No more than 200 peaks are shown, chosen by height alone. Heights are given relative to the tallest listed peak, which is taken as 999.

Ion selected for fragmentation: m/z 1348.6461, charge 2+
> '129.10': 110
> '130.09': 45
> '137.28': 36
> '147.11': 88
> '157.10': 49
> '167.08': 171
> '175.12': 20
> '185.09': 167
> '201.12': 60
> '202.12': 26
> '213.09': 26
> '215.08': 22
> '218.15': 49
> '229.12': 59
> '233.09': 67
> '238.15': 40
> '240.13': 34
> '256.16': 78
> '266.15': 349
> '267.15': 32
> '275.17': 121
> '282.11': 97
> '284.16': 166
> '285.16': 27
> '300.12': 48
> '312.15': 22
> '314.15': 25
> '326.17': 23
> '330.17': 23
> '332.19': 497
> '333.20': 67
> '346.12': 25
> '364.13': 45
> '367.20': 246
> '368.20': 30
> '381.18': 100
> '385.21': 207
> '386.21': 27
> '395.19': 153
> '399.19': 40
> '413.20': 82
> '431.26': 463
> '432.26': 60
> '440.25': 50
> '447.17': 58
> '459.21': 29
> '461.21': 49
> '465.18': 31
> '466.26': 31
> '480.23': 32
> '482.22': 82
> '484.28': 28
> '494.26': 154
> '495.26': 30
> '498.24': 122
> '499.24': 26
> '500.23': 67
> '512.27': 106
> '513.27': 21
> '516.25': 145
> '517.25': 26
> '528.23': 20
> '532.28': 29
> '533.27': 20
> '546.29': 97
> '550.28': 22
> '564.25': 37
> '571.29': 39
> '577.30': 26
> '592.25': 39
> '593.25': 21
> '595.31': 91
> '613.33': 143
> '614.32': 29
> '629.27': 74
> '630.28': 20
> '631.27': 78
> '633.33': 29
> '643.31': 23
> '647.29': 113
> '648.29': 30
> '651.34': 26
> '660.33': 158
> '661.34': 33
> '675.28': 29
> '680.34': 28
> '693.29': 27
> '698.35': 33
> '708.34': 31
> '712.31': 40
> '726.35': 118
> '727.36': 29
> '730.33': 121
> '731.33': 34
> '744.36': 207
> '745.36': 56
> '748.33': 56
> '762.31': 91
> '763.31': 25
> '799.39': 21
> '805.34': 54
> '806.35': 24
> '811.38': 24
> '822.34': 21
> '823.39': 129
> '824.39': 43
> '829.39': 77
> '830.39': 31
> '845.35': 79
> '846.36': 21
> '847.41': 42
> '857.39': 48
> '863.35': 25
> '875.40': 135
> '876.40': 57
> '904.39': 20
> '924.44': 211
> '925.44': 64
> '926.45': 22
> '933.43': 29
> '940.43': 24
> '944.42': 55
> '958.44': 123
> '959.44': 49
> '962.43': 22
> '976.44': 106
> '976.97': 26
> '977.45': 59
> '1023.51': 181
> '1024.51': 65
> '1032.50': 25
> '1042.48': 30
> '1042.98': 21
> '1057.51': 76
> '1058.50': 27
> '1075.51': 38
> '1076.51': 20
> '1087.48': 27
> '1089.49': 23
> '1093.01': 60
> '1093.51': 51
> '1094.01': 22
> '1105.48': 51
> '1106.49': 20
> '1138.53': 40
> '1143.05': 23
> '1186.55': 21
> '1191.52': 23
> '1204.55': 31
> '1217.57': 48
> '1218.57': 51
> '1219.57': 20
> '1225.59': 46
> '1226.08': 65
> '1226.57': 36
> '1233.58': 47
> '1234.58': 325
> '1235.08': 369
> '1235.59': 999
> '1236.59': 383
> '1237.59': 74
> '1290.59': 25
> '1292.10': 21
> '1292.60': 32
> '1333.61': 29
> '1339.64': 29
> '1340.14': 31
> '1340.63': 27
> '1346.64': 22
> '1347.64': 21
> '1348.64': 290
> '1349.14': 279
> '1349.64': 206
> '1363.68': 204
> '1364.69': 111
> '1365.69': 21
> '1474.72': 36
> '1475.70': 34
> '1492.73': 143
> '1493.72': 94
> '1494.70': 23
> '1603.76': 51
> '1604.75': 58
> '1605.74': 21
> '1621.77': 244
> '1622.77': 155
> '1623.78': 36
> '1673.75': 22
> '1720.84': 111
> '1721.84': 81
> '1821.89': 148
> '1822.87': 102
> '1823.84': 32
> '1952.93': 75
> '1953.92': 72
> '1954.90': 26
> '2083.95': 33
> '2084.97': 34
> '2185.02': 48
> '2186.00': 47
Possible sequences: {"IDPSVTMMTVEEKPDVTYNDVGGAK": 0.99}
PTMs: none
Error: +2.1 ppm
Cleavages seen: 24 of 24
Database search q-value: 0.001
Precursor neutral mass: 2695.278 Da
Order not fixed by the main ion series: none
Explained peaks: 129.10 -> y1-18, 130.09 -> y1-17, 147.11 -> y1, 157.10 -> internal-VG, 167.08 -> internal-PS-18, 185.09 -> internal-PS, 201.12 -> a2, 213.09 -> internal-DP, 215.08 -> internal-TM-18, 218.15 -> y2, 229.12 -> b2, 233.09 -> internal-TM, 266.15 -> internal-PSV-18, 267.15 -> internal-PSV-18 iso1, 275.17 -> y3, 282.11 -> internal-DPS-18, 284.16 -> internal-PSV, 285.16 -> internal-PSV iso1, 300.12 -> internal-DPS, 312.15 -> internal-PDV, 326.17 -> b3, 330.17 -> internal-TVE, 332.19 -> y4, 333.20 -> y4 iso1, 346.12 -> internal-TMM-18, 364.13 -> internal-TMM, 385.21 -> a4, 386.21 -> a4 iso1, 395.19 -> b4-18, 399.19 -> internal-DPSV, 413.20 -> b4, 431.26 -> y5, 432.26 -> y5 iso1, 440.25 -> internal-KPDV, 459.21 -> internal-TVEE, 461.21 -> internal-MTVE, 484.28 -> a5, 494.26 -> b5-18, 495.26 -> b5-18 iso1, 512.27 -> b5, 513.27 -> b5 iso1, 516.25 -> internal-PSVTM, 517.25 -> internal-PSVTM iso1, 546.29 -> y6, 595.31 -> b6-18, 643.31 -> y7-17, 647.29 -> internal-PSVTMM, 648.29 -> internal-PSVTMM iso1, 660.33 -> y7, 661.34 -> y7 iso1, 726.35 -> b7-18, 727.36 -> b7-18 iso1, 744.36 -> b7, 745.36 -> b7 iso1, 811.38 -> y15^2+, 823.39 -> y8, 824.39 -> y8 iso1, 847.41 -> a8, 857.39 -> b8-18, 875.40 -> b8, 876.40 -> b8 iso1, 924.44 -> y9, 925.44 -> y9 iso1, 926.45 -> y9 iso2, 958.44 -> b9-18, 959.44 -> b9-18 iso1, 976.44 -> b9, 976.97 -> y18^2+, 977.45 -> b9 iso1, 1023.51 -> y10, 1024.51 -> y10 iso1, 1042.48 -> y19^2+, 1042.98 -> y19^2+ iso1, 1057.51 -> b10-18, 1058.50 -> b10-18 iso1, 1075.51 -> b10, 1076.51 -> b10 iso1, 1093.01 -> y20^2+, 1093.51 -> y20^2+ iso1, 1094.01 -> y20^2+ iso2, 1138.53 -> y11, 1186.55 -> b11-18, 1204.55 -> b11, 1217.57 -> y12-18, 1218.57 -> y12-17, 1219.57 -> y12-17 iso1, 1225.59 -> y23-18^2+, 1226.08 -> y23-18^2+ iso1, 1234.58 -> y23^2+, 1235.08 -> y23^2+ iso1, 1235.59 -> y12, 1236.59 -> y12 iso1, 1237.59 -> y12 iso2, 1292.10 -> y24^2+, 1292.60 -> y24^2+ iso1, 1333.61 -> b12, 1339.64 -> parent-18^2+, 1340.14 -> parent-18^2+ iso1, 1340.63 -> parent-18^2+ iso2, 1346.64 -> y13-17, 1347.64 -> y13-17 iso1, 1348.64 -> parent^2+, 1349.14 -> parent^2+ iso1, 1349.64 -> parent^2+ iso2, 1363.68 -> y13, 1364.69 -> y13 iso1, 1365.69 -> y13 iso2, 1474.72 -> y14-18, 1475.70 -> y14-17, 1492.73 -> y14, 1493.72 -> y14 iso1, 1603.76 -> y15-18, 1604.75 -> y15-17, 1605.74 -> y15-17 iso1, 1621.77 -> y15, 1622.77 -> y15 iso1, 1623.78 -> y15 iso2, 1720.84 -> y16, 1721.84 -> y16 iso1, 1821.89 -> y17, 1952.93 -> y18, 1953.92 -> y18 iso1, 2083.95 -> y19, 2084.97 -> y19 iso1, 2185.02 -> y20

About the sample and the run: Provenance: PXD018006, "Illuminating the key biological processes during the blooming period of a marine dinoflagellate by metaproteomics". Sample organism: Prorocentrum donghaiense. Conditions of this sample: material: cells (field phytoplankton); setting: coastal sea, dinoflagellate bloom area; extract: tryptic peptides, high-pH reversed-phase fraction. The digest was prepared with trypsin. The fragmentation method was HCD, and the measurements were made on Q Exactive HF.